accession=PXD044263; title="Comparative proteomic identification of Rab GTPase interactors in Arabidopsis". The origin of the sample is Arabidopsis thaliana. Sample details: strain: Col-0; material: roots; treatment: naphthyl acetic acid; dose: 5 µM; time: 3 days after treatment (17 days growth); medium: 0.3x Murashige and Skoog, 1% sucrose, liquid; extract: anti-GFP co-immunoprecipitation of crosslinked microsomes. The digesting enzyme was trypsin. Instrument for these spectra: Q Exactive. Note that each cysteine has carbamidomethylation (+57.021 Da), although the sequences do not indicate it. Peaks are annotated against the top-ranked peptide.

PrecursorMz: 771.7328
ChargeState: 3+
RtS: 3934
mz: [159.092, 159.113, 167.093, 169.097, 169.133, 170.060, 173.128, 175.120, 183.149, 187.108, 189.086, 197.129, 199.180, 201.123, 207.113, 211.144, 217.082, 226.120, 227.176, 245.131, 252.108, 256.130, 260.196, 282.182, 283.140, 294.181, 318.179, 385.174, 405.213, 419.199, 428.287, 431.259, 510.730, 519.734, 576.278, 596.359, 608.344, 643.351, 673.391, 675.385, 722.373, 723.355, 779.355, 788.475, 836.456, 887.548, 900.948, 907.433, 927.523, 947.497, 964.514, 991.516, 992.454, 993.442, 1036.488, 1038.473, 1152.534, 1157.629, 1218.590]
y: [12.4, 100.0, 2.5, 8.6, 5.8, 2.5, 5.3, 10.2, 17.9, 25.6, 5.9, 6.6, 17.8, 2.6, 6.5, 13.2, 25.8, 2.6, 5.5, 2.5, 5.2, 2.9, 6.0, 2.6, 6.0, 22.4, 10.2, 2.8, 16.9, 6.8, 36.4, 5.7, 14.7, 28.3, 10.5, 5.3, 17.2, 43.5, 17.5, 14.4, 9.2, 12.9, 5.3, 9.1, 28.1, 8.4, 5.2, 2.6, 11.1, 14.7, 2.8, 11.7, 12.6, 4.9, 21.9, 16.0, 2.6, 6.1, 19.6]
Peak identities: 260.196 [y2] | 428.287 [y4] | 673.391 [y7] | 836.456 [y8] | 964.514 [y9] | 227.176 [b2] | 1036.488 [b9] | 947.497 [y9-NH3] | 1218.590 [b11-H2O] | 199.180 [a2] | 256.130 [internal GTP] | 282.182 [internal PAL] | 405.213 [internal IQY] | 159.092 [Imm-W]
Interpretation: ILWANHGDEISIQYSGTPALK 90%
PTMs: none
Molecular formula: C105H161N27O32
Theoretical neutral mass: 2312.1801 Da
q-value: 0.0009
Neutral mass: 2312.177 Da
Residues whose order the peaks leave open: W3-E9, I10-I12, S15-T17, P18-A19, L20-K21